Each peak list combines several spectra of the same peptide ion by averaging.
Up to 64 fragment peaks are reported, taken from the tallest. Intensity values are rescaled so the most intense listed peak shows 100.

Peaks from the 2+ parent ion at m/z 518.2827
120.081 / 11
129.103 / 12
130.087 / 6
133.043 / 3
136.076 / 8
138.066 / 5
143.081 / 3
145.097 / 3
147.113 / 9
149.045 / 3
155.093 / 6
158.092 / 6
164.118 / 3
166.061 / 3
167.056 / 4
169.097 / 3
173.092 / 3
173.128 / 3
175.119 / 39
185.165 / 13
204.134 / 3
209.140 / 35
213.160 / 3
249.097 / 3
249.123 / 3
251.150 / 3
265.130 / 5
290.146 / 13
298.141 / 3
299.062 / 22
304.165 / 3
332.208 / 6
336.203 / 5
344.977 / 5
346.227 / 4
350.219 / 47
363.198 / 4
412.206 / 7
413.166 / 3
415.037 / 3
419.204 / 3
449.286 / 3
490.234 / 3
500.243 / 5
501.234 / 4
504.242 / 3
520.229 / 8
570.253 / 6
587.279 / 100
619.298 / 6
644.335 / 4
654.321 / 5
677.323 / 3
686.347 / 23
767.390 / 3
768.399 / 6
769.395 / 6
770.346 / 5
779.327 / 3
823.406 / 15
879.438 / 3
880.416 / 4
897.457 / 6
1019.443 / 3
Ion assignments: 175.119 y1 | 290.146 y2 | 587.279 y5 | 686.347 y6 | 823.406 y7 | 412.206 y7(2+) | 213.160 b2 | 350.219 b3 | 449.286 b4 | 158.092 y1-NH3 | 570.253 y5-NH3 | 332.208 b3-H2O | 185.165 a2 | 169.097 int PA | 298.141 int PAE | 336.203 int VHV | 413.166 int PAED
Suggested sequence: IVHVPAEDR
Confidence: confident
Chemical formula: C45H74N14O14
Calculated monoisotopic mass: 1034.5509 Da
Matched intensity: 53%
Bonds covered: 5 of 8
Species: Escherichia coli
Order not shown by the fragments: I1-V2, P5-E7

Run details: Sampled organism(s): Escherichia coli. Fragmented using HCD.